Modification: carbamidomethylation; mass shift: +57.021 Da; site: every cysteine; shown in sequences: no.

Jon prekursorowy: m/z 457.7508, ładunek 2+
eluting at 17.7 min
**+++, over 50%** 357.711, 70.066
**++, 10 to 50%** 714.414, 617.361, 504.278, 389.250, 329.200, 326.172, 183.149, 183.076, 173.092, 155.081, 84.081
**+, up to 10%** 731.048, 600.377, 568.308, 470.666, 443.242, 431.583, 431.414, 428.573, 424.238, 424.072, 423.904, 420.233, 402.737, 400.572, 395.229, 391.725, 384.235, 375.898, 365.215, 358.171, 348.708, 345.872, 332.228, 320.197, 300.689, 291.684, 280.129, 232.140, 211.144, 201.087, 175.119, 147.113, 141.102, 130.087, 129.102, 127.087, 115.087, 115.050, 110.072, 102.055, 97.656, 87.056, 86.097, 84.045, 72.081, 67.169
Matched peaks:
- y1+ +K, 147.113
- y2+ +K[+114.0429], 389.250
- y3+ +D, 504.278
- y4+ +I, 617.361
- y5+ +P, 714.414
- y5++, 357.711
- b2+ +EA, 201.087
- y1-H2O+, 129.102
- y1-NH3+, 130.087
- y5-H2O++, 348.708
- b2-H2O+, 183.076
- b3-H2O+, 280.129
- a1+, 102.055
- a2+, 173.092
- int(PI-CO), 183.149
- int(PI), 211.144
- int(PID), 326.172
- int(DK[+114.0429]), 358.171
- int(PIDK[+114.0429]), 568.308
- imm P, 70.066
- imm E-H2O, 84.045
- imm K-NH3, 84.081
- imm L/I, 86.097
Peptide candidates:
* EAPIDK[+114.0429]K: 85%
* EAPLDK[+114.0429]K: 10%
Modifications: a diglycine remnant of ubiquitin on K6
Monoisotopic mass: 913.4869 Da
Mass error: +0.2 ppm
Explained intensity: 78%
Bonds covered: 5 of 6
Neutral mass: 913.487 Da
Residues whose order the peaks leave open: E1-A2

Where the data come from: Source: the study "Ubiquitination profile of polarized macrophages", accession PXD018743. The sample was taken from Mus musculus. Sample conditions: material: macrophages; treatment: vehicle (PBS); extract: K-ε-GG ubiquitin remnant peptide enrichment. Protease for the digest: trypsin. Recorded with HCD fragmentation (instrument: Q Exactive).